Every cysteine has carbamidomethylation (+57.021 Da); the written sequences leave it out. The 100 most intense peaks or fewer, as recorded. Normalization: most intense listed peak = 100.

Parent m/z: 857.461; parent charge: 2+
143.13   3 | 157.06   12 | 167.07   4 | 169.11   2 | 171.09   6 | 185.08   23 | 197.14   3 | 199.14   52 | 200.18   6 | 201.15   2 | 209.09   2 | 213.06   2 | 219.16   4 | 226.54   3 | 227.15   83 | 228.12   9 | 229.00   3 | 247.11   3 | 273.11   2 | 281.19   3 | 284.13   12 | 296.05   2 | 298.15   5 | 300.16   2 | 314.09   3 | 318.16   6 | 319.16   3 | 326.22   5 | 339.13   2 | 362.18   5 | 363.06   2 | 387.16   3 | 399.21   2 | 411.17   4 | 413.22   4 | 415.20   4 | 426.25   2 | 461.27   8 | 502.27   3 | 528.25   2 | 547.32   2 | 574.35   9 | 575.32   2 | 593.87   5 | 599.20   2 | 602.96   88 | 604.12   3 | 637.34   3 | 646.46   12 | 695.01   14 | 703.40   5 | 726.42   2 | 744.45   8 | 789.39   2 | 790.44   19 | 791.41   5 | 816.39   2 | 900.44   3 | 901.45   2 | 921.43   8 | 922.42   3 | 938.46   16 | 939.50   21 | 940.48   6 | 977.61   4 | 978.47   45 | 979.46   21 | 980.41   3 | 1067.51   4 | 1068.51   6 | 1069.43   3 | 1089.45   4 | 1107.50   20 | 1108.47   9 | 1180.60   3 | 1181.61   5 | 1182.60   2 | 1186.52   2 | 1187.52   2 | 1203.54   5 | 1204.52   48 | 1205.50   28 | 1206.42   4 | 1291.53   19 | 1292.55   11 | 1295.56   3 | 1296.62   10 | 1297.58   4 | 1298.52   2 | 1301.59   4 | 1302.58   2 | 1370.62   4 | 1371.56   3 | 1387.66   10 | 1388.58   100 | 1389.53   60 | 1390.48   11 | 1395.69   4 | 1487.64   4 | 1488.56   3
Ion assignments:
167.07,y1-H2O
185.08,y1
199.14,a2
209.09,b2-H2O
227.15,b2
281.19,y2-NH3
326.22,b3
461.27,y3
574.35,y4
575.32,y4 isotope
602.96,y10++
646.46,y11++
695.01,y12++
703.40,y5
744.45,y13++
790.44,y6
791.41,y6 isotope
921.43,y7
922.42,y7 isotope
978.47,y8
979.46,y8 isotope
1089.45,y9-H2O
1107.50,y9
1108.47,y9 isotope
1186.52,y10-H2O
1204.52,y10
1205.50,y10 isotope
1291.53,y11
1292.55,y11 isotope
1370.62,y12-H2O
1388.58,y12
1389.53,y12 isotope
1487.64,y13
1488.56,y13 isotope
Proposed peptide: LLVPSPEGMSEIYLR[+10.0083] - very high
Mods: a heavy SILAC label on R15 | Elemental formula: C71[13C]6H126N14[15N]4O23S | From protein: Fermitin family homolog 3 (FERMT3, Q86UX7) | Position in protein: 424-438 | Taxon: Homo sapiens | Observed mass: 1712.907 Da

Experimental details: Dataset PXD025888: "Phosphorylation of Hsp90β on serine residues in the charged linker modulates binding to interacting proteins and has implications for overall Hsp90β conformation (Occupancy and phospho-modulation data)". Sample origin: Homo sapiens. Spectra were acquired on Orbitrap Fusion. Expect fragment mass errors of up to 0.5 m/z.